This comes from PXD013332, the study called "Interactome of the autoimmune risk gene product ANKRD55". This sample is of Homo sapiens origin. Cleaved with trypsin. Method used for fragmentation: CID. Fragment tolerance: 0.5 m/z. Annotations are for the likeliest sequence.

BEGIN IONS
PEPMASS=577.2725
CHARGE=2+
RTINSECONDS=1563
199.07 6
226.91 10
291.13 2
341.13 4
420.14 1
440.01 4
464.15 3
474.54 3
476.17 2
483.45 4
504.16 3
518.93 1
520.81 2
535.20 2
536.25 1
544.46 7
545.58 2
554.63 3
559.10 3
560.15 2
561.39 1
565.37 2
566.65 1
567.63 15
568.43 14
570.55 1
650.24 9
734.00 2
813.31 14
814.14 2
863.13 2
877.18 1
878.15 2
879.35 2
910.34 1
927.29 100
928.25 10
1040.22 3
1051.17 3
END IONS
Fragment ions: a2 at 199.07, b2 at 226.91, y3 at 291.13, b3 at 341.13, y4 at 420.14, y8++ at 464.15, b4 at 504.16, y5 at 535.20, y6 at 650.24, y7 at 813.31, y7 13C at 814.14, y8 at 927.29, y8 13C at 928.25, y9 at 1040.22
Sequence: IINYDDESGK
Confidence in the match: very strong, 99%
Other possibilities: none in contention
PTMs: none
Elemental formula: C49H76N12O20
Theoretical neutral mass: 1152.5299 Da
Matched intensity: 67%
Species: Homo sapiens
Neutral mass: 1152.530 Da
Termini: one end was not made by the enzyme
Order not shown by the fragments: S8-K10